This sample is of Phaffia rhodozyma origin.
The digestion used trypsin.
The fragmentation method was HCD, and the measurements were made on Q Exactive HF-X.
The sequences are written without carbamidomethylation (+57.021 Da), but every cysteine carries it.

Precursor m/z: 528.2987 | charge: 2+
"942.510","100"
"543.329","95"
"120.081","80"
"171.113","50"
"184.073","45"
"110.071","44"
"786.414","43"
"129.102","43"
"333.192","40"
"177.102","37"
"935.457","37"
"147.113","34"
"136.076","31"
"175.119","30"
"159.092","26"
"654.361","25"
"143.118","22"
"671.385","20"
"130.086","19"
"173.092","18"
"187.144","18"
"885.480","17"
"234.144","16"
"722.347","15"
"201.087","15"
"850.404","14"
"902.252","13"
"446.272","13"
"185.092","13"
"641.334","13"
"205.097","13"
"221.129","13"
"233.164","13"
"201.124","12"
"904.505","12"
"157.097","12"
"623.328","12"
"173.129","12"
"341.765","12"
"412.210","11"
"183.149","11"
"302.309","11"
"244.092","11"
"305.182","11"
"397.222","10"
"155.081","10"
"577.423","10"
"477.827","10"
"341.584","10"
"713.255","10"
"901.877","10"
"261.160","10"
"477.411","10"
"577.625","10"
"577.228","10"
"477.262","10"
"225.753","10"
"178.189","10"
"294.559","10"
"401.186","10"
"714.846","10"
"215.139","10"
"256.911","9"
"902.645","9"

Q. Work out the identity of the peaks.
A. 147.113 y1, 333.192 y2, 446.272 y3, 543.329 y4, 671.385 y5, 786.414 y6, 885.480 y7, 942.510 y8, 171.113 b2, 129.102 y1-H2O, 130.086 y1-NH3, 654.361 y5-NH3, 143.118 a2, 397.222 int PLW, 159.092 imm. W

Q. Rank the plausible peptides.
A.
1. IGVDQPLWK - 99%

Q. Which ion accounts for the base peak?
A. The peak at m/z 942.510 is y8: the last 8 residues (GVDQPLWK), charge 1+.